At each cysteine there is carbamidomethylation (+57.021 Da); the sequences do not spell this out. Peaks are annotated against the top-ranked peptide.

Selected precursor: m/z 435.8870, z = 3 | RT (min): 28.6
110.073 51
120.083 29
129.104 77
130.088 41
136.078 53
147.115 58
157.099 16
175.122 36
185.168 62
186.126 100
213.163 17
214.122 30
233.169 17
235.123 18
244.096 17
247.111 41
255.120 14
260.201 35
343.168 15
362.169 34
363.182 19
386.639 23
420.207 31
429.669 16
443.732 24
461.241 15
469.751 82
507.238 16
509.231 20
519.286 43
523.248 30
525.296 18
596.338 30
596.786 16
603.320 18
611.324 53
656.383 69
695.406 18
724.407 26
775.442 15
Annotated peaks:
110.073 → imm(H)
175.122 → y(1)
523.248 → y(8)²⁺
120.083 → imm(F)
233.169 → a(2)
596.786 → y(9)²⁺
Interpretation: LFTEKEHMDR (0.90)
PTMs: none
Elemental formula: C56H88N16O18S
Calculated mass: 1304.6183 Da
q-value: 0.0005
Protein: D-alanine aminotransferase (dat, A0A1D2L7U6)
Protein positions: 41-50
Protein's organism: Brochothrix thermosphacta
Order not fixed by the main ion series: T3-D9

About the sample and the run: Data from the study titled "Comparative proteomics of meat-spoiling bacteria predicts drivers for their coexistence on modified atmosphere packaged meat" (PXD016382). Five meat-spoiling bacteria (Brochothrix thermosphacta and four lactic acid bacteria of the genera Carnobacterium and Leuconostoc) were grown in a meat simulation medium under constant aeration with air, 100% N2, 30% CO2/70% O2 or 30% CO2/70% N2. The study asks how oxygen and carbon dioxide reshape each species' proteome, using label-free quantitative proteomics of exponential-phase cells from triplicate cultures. The sample: material: bacterial cells; medium: meat simulation medium; time: exponential growth phase. Enzymatic digestion was performed using trypsin. Acquired on Q Exactive HF-X with HCD.